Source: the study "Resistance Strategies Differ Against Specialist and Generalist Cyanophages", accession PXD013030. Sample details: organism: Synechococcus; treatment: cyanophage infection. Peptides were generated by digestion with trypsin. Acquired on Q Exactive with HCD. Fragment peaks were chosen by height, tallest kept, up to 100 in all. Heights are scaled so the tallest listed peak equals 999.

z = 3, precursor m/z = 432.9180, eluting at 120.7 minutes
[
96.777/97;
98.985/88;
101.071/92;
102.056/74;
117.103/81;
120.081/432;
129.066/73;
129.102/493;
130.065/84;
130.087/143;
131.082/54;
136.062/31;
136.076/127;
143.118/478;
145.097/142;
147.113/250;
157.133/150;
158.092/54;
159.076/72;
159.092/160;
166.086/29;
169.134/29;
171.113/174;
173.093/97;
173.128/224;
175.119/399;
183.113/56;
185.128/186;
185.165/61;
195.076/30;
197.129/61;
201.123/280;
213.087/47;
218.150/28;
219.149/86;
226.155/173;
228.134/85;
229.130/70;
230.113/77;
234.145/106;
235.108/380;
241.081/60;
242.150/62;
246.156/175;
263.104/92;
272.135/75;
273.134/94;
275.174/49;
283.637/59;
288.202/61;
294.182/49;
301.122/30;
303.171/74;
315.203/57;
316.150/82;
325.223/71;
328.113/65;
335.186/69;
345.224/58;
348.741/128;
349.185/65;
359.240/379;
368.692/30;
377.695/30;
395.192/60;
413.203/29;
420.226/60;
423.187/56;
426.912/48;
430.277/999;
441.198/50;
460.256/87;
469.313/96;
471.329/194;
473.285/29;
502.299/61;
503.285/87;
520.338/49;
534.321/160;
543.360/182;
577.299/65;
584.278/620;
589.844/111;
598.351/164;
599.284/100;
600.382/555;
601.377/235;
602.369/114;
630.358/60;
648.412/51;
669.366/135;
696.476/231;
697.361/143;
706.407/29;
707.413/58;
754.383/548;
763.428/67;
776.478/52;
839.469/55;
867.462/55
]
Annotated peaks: 158.092 = y1-NH3, 175.119 = y1, 228.134 = int(GLG), 229.130 = y2-NH3, 242.150 = int(GLA), 246.156 = y2, 272.135 = b2, 283.637 = b6-H2O 2+, 349.185 = b7 2+, 359.240 = y3, 368.692 = b8-H2O 2+, 377.695 = b8 2+, 426.912 = precursor-H2O 3+, 430.277 = y4, 543.360 = y5, 584.278 = b6, 600.382 = y6, 669.366 = a7, 697.361 = b7, 754.383 = b8, 839.469 = a9, 867.462 = b9
Sequences that fit:
1. DRPGTGLGLALAR	99%
Modified residues: none
Chemical formula: C55H97N19O17
Theoretical neutral mass: 1295.7310 Da
Cleavages seen: 8 of 12
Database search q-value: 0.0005